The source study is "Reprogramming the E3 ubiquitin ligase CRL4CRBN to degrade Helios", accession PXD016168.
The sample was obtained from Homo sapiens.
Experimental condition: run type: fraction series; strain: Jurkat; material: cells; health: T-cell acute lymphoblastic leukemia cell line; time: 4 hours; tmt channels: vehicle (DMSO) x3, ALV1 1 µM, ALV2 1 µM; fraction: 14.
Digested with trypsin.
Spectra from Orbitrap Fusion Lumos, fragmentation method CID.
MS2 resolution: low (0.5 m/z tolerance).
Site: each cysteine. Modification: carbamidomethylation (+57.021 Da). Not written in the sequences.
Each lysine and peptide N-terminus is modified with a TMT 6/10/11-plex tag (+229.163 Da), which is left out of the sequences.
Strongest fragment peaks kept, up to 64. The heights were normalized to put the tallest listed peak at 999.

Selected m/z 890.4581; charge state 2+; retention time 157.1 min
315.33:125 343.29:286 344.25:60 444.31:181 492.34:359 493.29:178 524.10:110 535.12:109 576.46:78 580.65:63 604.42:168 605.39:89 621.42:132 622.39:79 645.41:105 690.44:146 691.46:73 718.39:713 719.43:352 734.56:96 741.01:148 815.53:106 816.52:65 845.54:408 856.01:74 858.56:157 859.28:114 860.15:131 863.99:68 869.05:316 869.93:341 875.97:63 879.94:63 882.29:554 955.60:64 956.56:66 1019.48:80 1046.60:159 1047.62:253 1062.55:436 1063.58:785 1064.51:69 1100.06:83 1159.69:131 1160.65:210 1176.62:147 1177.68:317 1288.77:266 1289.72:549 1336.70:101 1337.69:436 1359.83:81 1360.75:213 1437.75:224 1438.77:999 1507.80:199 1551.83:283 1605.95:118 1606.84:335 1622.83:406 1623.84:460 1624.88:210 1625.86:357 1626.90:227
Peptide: LTCNPACLEAFVR
Match probability: 99%
Next best: none in contention
Modifications: only the fixed ones | Chemical formula: C74[13C]4H127N20[15N]O22S2 | Mass error: +0.3 ppm | Cleavages seen: 10 of 12 | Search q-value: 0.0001 | Precursor neutral mass: 1778.902 Da | Order not shown by the fragments: A6-C7, F11-V12
Peak identities: 718.39 = b4 | 882.29 = p-NH3(2+) | 1062.55 = y9 | 492.34 = y4 | 719.43 = b4+i | 343.29 = b1 | 1288.77 = b9 | 1437.75 = y12 | 444.31 = b2 | 604.42 = b3 | 1046.60 = b7 | 1176.62 = y10 | 690.44 = a4 | 621.42 = y5 | 1159.69 = b8 | 315.33 = a1 | 1605.95 = b12 | 815.53 = b5 | 1336.70 = y11 | 734.56 = y6 | 605.39 = b3+i | 1359.83 = b10 | 576.46 = a3 | 816.52 = b5+i